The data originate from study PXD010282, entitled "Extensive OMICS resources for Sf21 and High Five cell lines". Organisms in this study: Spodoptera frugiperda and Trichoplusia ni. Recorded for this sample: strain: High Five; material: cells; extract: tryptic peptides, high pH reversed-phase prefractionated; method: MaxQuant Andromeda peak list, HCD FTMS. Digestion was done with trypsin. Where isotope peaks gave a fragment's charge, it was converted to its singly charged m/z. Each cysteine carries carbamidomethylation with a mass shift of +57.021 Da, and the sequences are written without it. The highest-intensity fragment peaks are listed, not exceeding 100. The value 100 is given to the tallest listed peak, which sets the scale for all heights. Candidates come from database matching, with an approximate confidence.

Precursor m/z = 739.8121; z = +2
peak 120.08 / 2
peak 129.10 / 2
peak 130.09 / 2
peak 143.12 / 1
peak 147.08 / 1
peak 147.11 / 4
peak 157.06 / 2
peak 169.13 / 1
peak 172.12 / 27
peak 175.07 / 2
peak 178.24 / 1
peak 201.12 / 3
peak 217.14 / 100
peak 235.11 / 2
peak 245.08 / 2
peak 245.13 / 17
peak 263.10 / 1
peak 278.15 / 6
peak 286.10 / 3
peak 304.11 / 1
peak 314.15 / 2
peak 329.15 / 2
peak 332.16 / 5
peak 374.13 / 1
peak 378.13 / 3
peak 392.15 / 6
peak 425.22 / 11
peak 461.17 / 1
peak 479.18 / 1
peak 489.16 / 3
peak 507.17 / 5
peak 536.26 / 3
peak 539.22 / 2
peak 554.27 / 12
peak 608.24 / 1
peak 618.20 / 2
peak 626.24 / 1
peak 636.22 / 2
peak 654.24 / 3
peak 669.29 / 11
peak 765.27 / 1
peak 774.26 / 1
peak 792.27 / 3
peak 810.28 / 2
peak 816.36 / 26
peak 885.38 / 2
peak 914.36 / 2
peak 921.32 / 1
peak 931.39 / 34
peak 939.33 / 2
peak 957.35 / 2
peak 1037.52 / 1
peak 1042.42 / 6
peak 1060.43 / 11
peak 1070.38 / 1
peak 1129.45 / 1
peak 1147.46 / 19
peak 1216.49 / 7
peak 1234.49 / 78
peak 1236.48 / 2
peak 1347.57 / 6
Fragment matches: 147.11 y(1) +K; 278.15 y(2) +M; 425.22 y(3) +F; 554.27 y(4) +E; 669.29 y(5) +D; 816.36 y(6) +F; 931.39 y(7) +N(+0.98); 1060.43 y(8) +E; 1147.46 y(9) +S; 1234.49 y(10) +S; 1347.57 y(11) +I; 245.13 b(2) +MI; 332.16 b(3) +S; 129.10 y(1)-H2O; 130.09 y(1)-NH3; 536.26 y(4)-H2O; 914.36 y(7)-NH3; 1042.42 y(8)-H2O; 1129.45 y(9)-H2O; 1216.49 y(10)-H2O; 314.15 b(3)-H2O; 217.14 a(2); 147.08 int. SS-CO; 157.06 int. SS-H2O; 175.07 int. SS; 201.12 int. IS; 235.11 int. N(+0.98)F-CO; 245.08 int. EN(+0.98); 263.10 int. N(+0.98)F; 286.10 int. SSE-H2O; 304.11 int. SSE; 374.13 int. EN(+0.98)F-H2O; 378.13 int. N(+0.98)FD; 392.15 int. EN(+0.98)F; 479.18 int. SEN(+0.98)F; 507.17 int. EN(+0.98)FD; 539.22 int. FDEF; 120.08 immonium F
Sequence: MISSEN(+0.98)FDEFMK
Reliability: 99%
Modifications: deamidation on N6; Formula: C64H95N13O23S2; Monoisotopic mass: 1477.6105 Da; Error: -0.6 ppm; Bonds covered: 11 of 11; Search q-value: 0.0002; Species: Trichoplusia ni; Order taken from the database: none